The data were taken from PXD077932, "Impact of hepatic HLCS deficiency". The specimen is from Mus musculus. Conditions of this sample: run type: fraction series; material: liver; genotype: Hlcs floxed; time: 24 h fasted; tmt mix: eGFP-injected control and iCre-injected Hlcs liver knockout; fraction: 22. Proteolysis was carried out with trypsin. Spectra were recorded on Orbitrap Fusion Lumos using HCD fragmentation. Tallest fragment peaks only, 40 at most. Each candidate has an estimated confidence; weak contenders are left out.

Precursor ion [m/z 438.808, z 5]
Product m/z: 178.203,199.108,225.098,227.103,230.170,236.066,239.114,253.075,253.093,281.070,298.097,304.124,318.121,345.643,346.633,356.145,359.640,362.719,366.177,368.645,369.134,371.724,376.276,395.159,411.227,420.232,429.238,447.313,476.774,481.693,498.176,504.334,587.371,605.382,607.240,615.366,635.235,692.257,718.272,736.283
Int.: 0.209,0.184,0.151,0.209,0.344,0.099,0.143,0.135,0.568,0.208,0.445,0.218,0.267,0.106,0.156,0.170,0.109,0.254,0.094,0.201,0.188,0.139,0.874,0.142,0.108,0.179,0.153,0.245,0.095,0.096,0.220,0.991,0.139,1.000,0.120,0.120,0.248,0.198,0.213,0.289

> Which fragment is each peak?
376.276	y1
447.313	y2
504.334	y3
605.382	y4
371.724	y5^2
429.238	y6^2
298.097	b2
369.134	b3
498.176	b4
635.235	b5
318.121	b5^2
736.283	b6
368.645	b6^2
481.693	b8^2
587.371	y4-H2O
362.719	y5-H2O^2
420.232	y6-H2O^2
476.774	y7-H2O^2
718.272	b6-H2O
359.640	b6-H2O^2
607.240	a5
199.108	internal-TP
225.098	internal-DH-CO
227.103	internal-PE
239.114	internal-HT
253.093	internal-DH
356.145	internal-PEE
366.177	internal-IDH
230.170	tag ion

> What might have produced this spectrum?
C(cam)HAEHTPEEEIDHTGAK(tmt)
Conf.: 99%
Also possible: none found

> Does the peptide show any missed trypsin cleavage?
No.

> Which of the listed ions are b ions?
b2, b3, b4, b5, b6 and b8.